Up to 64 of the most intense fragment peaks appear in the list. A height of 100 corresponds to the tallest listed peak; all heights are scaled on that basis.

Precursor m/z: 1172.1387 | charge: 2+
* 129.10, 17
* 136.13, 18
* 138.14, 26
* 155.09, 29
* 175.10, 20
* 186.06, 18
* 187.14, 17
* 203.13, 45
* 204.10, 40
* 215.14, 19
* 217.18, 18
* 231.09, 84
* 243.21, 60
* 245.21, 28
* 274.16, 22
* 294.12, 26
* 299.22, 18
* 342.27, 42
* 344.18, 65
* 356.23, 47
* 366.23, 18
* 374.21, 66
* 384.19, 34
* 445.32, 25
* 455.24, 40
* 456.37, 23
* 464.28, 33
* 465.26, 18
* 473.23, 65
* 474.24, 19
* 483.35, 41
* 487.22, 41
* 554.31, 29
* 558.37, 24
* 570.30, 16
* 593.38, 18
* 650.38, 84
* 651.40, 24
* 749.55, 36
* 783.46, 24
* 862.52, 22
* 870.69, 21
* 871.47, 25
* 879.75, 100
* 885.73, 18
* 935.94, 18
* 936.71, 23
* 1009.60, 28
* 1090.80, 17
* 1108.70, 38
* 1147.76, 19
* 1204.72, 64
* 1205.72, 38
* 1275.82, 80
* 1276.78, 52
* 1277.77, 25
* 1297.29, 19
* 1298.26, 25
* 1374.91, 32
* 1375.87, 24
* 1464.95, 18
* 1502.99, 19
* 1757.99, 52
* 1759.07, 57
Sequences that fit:
1. VMLELPGTQVAGGDLLVGEGIFK (confident, 99%)
Calculated mass: 2342.2556 Da; Intensity explained: 56%; Protein: Periaxin (Prx, O55103); Position in protein: 1126-1148; Precursor neutral mass: 2342.263 Da; Stretches of unproven order: V1-M2, P6-T8, D14-L15, G20-I21, F22-K23
Annotated peaks:
mz,ion
294.12,y2 +FK
464.28,y4 +GI
593.38,y5 +E
650.38,y6 +G
749.55,y7 +V
862.52,y8 +L
1090.80,y10 +DL
1147.76,y11 +G
1204.72,y12 +G
1275.82,y13 +A
1374.91,y14 +V
1502.99,y15 +Q
1757.99,y18 +PGT
879.75,y18++
935.94,y19++ +L
231.09,b2 +VM
344.18,b3 +L
473.23,b4 +E
129.10,y1-H2O
870.69,y18-H2O++
455.24,b4-H2O
203.13,a2
445.32,a4
558.37,a5
474.24,b4 13C
651.40,y6 13C
1205.72,y12 13C
1276.78,y13 13C
1375.87,y14 13C
1759.07,y18 13C

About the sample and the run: The biological material was derived from Mus musculus. Sample details: strain: C57BL/6J; material: sciatic nerve myelin fraction (pooled nerves); extract: myelin isolated by sucrose gradient ultracentrifugation. Proteolysis was carried out with trypsin. Data were collected with HCD fragmentation on Orbitrap Fusion Lumos. Expect fragment mass errors of up to 0.5 m/z.